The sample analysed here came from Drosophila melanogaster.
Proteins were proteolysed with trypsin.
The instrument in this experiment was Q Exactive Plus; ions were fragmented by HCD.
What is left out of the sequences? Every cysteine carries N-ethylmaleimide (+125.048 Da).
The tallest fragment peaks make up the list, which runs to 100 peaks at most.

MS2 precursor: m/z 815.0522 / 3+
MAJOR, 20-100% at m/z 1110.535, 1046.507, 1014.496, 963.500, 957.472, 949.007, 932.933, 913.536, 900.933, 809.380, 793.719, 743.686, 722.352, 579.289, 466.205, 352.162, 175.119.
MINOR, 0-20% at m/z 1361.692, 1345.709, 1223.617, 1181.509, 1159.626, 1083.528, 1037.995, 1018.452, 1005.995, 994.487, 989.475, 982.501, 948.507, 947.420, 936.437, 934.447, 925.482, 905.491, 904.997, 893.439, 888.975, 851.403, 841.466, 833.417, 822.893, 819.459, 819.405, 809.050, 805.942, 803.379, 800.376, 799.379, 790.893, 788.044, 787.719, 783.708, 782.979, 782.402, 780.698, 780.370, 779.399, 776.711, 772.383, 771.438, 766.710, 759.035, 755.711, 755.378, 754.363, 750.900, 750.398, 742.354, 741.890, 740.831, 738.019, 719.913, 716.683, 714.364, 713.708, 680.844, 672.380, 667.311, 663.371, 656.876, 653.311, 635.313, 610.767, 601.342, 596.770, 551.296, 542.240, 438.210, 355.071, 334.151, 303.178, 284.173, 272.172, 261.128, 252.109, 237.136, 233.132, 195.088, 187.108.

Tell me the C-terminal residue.
Arginine, written R.

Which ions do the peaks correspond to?
175.12 (y1 +R), 303.18 (y2 +Q), 601.34 (y5 +GLQ), 672.38 (y6 +A), 963.50 (y9 +GSF), 1110.54 (y10 +M(+15.99)), 1223.62 (y11 +L), 680.84 (y12^2+ +H), 754.36 (y13^2+ +M(+15.99)), 822.89 (y14^2+ +H), 851.40 (y15^2+ +G), 932.93 (y16^2+ +Y), 989.48 (y17^2+ +L), 1046.51 (y18^2+ +N), 743.69 (y19^3+ +H), 776.71 (y20^3+ +V), 352.16 (b3 +DVH), 466.21 (b4 +N), 579.29 (b5 +L), 742.35 (b6 +Y), 799.38 (b7 +G), 936.44 (b8 +H), 542.24 (b9^2+ +M(+15.99)), 610.77 (b10^2+ +H), 667.31 (b11^2+ +L), 740.83 (b12^2+ +M(+15.99)), 1159.63 (y11-64), 790.89 (y14-64^2+), 819.41 (y15-64^2+), 900.93 (y16-64^2+), 957.47 (y17-64^2+), 1014.50 (y18-64^2+), 1038.00 (y18-17^2+), 334.15 (b3-18), 187.11 (a2), 438.21 (a4), 551.30 (a5), 793.72 (p-64^3+), 809.05 (p-18^3+), 809.38 (p-17^3+)

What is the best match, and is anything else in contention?
DVHNLYGHM(+15.99)HLM(+15.99)GSFAGLQQR
ID confidence: confident, 99%